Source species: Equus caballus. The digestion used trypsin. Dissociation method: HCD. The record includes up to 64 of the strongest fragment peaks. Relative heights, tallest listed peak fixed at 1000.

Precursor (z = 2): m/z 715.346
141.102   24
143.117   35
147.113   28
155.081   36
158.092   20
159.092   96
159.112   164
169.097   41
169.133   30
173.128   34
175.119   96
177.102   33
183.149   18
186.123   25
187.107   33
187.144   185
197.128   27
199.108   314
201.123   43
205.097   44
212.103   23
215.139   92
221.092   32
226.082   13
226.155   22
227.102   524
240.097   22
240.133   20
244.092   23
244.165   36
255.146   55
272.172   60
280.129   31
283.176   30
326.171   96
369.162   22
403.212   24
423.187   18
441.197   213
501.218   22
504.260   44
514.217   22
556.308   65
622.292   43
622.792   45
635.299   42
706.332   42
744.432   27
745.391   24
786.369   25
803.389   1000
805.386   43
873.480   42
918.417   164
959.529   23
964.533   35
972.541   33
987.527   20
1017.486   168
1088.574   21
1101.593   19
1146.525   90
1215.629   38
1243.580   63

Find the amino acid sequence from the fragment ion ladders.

The precursor ion (m/z 715.346, charge 2+) has a neutral mass of 1428.677 Da.

y series read C-terminus first; origin at water plus a proton (19.018):
y1 175.119: +156.101 = R
y2 272.172: +97.053 = P
y3 403.212: +131.040 = M
y4 504.260: +101.048 = T
y5 635.299: +131.039 = M
y6 706.332: +71.033 = A
y7 803.389: +97.057 = P
y8 918.417: +115.028 = D
y9 1017.486: +99.069 = V
y10 1146.525: +129.039 = E
y11 1243.580: +97.055 = P
From the last y ion to the intact peptide (MH+): 186.10 = a gap that may be S + V (this step gives no order)

Together the steps give [186.10]PEVDPAMTMPR, with each open stretch written as its mass.

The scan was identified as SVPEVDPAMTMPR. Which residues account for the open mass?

The gap of 186.10 is SV, calculated 186.100.
Calculated mass 1428.674 Da; observed 1428.677 Da.

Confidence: 0.99
Peaks accounted for: y7 (803.389) | internal PE (227.102) | internal PE-CO (199.108) | internal PEVD (441.197) | y9 (1017.486) | y8 (918.417) | a2 (159.112) | y1 (175.119) | internal VPE (326.171) | y10 (1146.525) | y11 (1243.580) | y2 (272.172) | y2-NH3 (255.146) | y11^2+ iso1 (622.792) | y4 (504.260) | y11^2+ (622.292) | y6 (706.332) | y5 (635.299) | b2-H2O (169.097) | b2 (187.107) | internal VP-CO (169.133) | internal VP (197.128) | y7-NH3 (786.369) | y3 (403.212) | y1-NH3 (158.092)